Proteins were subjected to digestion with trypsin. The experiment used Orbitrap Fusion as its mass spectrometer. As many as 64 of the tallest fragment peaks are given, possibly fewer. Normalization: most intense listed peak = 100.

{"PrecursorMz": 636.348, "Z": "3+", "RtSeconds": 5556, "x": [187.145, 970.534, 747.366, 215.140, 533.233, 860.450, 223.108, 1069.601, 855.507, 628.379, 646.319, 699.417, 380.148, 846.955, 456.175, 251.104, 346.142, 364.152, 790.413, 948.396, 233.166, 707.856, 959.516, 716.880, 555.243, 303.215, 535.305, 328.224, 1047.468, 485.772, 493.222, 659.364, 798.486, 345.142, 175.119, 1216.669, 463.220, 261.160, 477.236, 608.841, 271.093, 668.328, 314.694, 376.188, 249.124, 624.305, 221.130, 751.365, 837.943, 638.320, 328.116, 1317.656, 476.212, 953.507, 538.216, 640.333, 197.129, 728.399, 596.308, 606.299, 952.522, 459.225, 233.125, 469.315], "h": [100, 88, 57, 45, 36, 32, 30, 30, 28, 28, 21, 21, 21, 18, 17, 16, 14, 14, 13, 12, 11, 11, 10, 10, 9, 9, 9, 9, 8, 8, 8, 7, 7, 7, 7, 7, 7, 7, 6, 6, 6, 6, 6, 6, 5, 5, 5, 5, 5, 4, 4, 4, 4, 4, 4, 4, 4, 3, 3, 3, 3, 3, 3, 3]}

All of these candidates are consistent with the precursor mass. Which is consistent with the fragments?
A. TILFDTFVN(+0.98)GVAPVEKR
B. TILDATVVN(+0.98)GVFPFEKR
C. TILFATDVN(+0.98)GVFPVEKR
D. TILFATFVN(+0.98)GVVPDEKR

A - TILFDTFVN(+0.98)GVAPVEKR.

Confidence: 99%
Peak labels: 175.119 y1; 187.145 a2; 197.129 b2-H2O; 215.140 b2; 221.130 TF-CO internal; 233.166 LF-CO internal; 249.124 TF internal; 261.160 LF internal; 303.215 y2; 314.694 y5^2+; 328.224 b3; 346.142 FDT-H2O internal; 364.152 FDT internal; 376.188 LFD internal; 463.220 DTFV internal; 477.236 LFDT internal; 485.772 y9^2+; 535.305 y10^2+; 608.841 y11^2+; 628.379 y5; 659.364 y12^2+; 699.417 y6; 716.880 y13^2+; 790.413 y14^2+; 798.486 y7; 837.943 y15-H2O^2+; 846.955 y15^2+; 855.507 y8; 952.522 y9-H2O; 953.507 y9-NH3; 970.534 y9; 1069.601 y10; 1216.669 y11